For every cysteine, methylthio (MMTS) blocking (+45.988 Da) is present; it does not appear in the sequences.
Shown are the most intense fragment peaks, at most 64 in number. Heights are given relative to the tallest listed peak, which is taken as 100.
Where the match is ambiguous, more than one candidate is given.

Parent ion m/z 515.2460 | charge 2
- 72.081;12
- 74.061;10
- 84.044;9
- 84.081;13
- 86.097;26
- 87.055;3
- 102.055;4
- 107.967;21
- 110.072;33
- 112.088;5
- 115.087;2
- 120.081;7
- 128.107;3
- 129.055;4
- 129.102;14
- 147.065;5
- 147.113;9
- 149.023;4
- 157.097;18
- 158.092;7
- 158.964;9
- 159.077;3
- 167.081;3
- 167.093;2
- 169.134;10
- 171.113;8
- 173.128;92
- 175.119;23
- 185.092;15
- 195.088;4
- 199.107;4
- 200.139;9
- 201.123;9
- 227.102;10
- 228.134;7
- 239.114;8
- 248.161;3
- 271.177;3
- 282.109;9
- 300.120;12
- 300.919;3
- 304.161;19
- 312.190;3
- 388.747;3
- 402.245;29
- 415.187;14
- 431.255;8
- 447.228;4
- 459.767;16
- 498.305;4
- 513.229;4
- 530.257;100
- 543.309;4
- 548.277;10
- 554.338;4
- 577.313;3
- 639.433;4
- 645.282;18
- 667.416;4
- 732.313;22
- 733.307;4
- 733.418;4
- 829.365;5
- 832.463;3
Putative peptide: SIPSDPEER
Probability correct: 99%
Modifications: none | Precursor mass error: -0.0 ppm | Intensity explained: 57% | Cleavages seen: 6 of 8 | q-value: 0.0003 | Organism: Homo sapiens | Neutral mass: 1028.477 Da | Residues the ladder does not order: S1-I2, P6-E7
Interpreted peaks: 84.044 is immonium E-H2O, 86.097 is immonium L/I, 102.055 is immonium E, 112.088 is immonium R-NH3, 157.097 is int. PS-CO, 158.092 is y1-NH3, 167.081 is int. PS-H2O, 173.128 is a2, 175.119 is y1, 185.092 is int. PS, 199.107 is int. PE-CO, 201.123 is b2, 227.102 is int. PE, 282.109 is int. PSD-H2O, 300.120 is int. PSD, 304.161 is y2, 415.187 is y7(2+), 513.229 is y4-NH3, 530.257 is y4, 645.282 is y5, 732.313 is y6, 829.365 is y7

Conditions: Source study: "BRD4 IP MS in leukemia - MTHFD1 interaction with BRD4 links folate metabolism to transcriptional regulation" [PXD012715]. The biological source of the sample is Homo sapiens. Recorded for this sample: material: nuclear extract of leukemia cells; treatment: anti-BRD4 pull-down; extract: BRD4 immunopurification, on-bead digest. Proteolytic enzyme: trypsin. The spectra come from Q Exactive, and fragmentation was by HCD.